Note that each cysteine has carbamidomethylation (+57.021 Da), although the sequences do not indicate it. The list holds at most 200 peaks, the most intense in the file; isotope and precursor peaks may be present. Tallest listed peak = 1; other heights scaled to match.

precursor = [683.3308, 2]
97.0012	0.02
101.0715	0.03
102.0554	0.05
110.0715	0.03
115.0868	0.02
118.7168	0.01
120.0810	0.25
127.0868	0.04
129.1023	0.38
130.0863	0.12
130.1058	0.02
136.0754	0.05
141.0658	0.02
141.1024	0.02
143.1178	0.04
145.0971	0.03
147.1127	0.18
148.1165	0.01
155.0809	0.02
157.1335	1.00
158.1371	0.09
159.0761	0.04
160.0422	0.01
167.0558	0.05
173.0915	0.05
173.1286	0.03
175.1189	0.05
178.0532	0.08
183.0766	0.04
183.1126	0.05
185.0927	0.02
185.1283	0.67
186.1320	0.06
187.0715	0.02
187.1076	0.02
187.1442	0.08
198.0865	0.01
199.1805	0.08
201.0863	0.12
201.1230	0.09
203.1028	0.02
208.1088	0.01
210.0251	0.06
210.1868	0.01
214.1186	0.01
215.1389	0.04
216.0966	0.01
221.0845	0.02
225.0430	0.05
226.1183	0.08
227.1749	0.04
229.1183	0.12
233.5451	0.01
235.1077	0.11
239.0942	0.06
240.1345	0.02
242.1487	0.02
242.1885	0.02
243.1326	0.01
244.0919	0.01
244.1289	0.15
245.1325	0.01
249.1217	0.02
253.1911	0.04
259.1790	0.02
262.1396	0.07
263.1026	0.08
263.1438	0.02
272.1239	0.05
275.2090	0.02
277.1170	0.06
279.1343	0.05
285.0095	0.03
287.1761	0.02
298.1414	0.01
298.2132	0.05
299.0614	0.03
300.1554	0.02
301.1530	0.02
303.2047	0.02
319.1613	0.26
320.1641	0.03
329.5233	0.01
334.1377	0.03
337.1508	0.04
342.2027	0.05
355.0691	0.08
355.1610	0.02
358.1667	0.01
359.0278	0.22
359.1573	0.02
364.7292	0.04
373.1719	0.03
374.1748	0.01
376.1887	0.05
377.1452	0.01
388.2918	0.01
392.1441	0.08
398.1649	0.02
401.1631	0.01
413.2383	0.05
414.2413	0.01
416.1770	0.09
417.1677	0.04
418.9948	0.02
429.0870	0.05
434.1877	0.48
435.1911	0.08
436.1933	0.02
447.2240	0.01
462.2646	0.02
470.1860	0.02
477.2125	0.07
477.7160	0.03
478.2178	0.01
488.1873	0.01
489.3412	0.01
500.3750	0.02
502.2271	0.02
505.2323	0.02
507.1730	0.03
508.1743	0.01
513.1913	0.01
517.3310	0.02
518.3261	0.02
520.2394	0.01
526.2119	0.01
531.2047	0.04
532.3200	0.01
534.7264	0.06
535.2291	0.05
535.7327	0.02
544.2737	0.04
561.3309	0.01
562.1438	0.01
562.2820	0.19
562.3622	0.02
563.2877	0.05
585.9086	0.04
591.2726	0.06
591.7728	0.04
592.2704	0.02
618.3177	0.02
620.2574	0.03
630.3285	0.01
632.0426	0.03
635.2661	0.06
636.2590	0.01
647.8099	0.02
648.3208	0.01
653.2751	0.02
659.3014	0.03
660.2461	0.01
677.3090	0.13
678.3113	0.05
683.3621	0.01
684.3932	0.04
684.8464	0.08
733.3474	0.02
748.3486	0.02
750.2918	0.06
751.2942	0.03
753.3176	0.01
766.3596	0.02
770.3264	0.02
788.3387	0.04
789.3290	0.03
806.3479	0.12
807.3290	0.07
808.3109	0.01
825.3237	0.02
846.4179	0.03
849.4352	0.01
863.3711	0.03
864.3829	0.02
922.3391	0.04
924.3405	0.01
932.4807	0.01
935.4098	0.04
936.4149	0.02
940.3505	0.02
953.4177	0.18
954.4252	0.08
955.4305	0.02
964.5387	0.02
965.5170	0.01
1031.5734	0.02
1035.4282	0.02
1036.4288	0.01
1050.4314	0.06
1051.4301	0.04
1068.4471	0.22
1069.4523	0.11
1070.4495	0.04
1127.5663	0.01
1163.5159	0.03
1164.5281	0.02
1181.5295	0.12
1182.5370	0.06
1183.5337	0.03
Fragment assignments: 157.13 = a2, 185.13 = b2, 434.19 = y4, 129.10 = y1-18, 319.16 = y3, 120.08 = imm. F, 1068.45 = y9, 562.28 = y5, 953.42 = y8, 147.11 = y1, 244.13 = y2-18, 677.31 = y6, 1181.53 = y10, 806.35 = y7, 229.12 = int(LD), 130.09 = y1-17, 235.11 = int(DF-28), 1069.45 = y9 M+1, 416.18 = y4-18, 201.12 = int(LD-28), 158.14 = a2 M+1, 199.18 = int(LL-28), 263.10 = int(DF), 392.14 = int(DFE), 954.43 = y8 M+1, 435.19 = y4 M+1, 477.21 = y8^2, 262.14 = y2, 186.13 = b2 M+1, 534.73 = y9^2, 1182.54 = y10 M+1, 1050.43 = y9-18, 277.12 = int(FE), 591.27 = y10^2, 563.29 = y5 M+1, 102.06 = imm. E, 342.20 = int(LLD), 376.19 = int(LDF), 298.21 = b3, 535.23 = y9^2 M+1, 413.24 = b4, 678.31 = y6 M+1, 1051.43 = y9-18 M+1, 788.34 = y7-18, 1070.45 = y9 M+2, 544.27 = y5-18, 227.17 = int(LL), 935.41 = y8-18, 591.77 = y10^2 M+1, 373.17 = int(EDK), 659.30 = y6-18, 1183.53 = y10 M+2, 507.17 = int(DFED), 477.72 = y8^2 M+1, 320.16 = y3 M+1, 1163.52 = y10-18, 789.33 = y7-17, 355.16 = int(EDK-18), 249.12 = int(FE-28), 955.43 = y8 M+2, 505.23 = int(LDFE), 535.73 = y9^2 M+2, 436.19 = y4 M+2, 359.16 = int(DKN(+0.98)), 647.81 = y11^2, 130.11 = y1-18 M+1, 263.14 = y2 M+1, 936.41 = y8-18 M+1, 592.27 = y10^2 M+2, 1164.53 = y10-18 M+1, 301.15 = y3-18, 478.22 = y8^2 M+2, 245.13 = y2-18 M+1, 414.24 = b4 M+1, 374.17 = int(EDK) M+1, 520.24 = int(FEDK), 526.21 = y9-17^2, 508.17 = int(DFED) M+1, 148.12 = y1 M+1
Best candidate: ALLDFEDKN(+0.98)GDK
Estimated confidence: 0.99
Chemical formula: C59H92N14O23
Theoretical neutral mass: 1364.6460 Da
Precursor error: +0.8 ppm
Cleavages seen: 11 of 11
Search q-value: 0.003
Protein: Major vault protein (Mvp, Q9EQK5)
Organism: Mus musculus

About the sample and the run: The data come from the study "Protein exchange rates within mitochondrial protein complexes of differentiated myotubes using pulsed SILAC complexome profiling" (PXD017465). Organism: Mus musculus. Digestion enzyme: trypsin. Instrument = Q Exactive; fragmentation = HCD.